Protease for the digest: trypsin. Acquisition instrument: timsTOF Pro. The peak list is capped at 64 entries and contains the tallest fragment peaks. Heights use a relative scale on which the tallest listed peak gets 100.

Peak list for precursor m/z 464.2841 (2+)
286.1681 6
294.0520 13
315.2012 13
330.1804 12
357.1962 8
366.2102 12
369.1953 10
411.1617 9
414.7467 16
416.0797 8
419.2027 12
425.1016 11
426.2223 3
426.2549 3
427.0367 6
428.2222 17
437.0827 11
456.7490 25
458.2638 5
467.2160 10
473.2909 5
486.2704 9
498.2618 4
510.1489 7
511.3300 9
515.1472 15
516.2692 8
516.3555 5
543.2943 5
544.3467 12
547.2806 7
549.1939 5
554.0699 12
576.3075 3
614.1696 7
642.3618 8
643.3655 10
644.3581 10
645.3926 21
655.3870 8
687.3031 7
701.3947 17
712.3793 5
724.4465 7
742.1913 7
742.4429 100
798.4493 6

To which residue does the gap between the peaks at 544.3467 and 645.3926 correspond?
Subtraction gives 101.0459, which matches the residue mass of threonine (T) (101.0477).

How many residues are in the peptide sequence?
It has 9 residues.

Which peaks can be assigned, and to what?
| m/z | ion |
|---|---|
| 366.2102 | b4-H2O |
| 544.3467 | y5 |
| 645.3926 | y6 |
| 724.4465 | b7 |
| 742.4429 | y7 |

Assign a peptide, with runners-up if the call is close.
GKPTVQLGK
Estimated confidence: 98%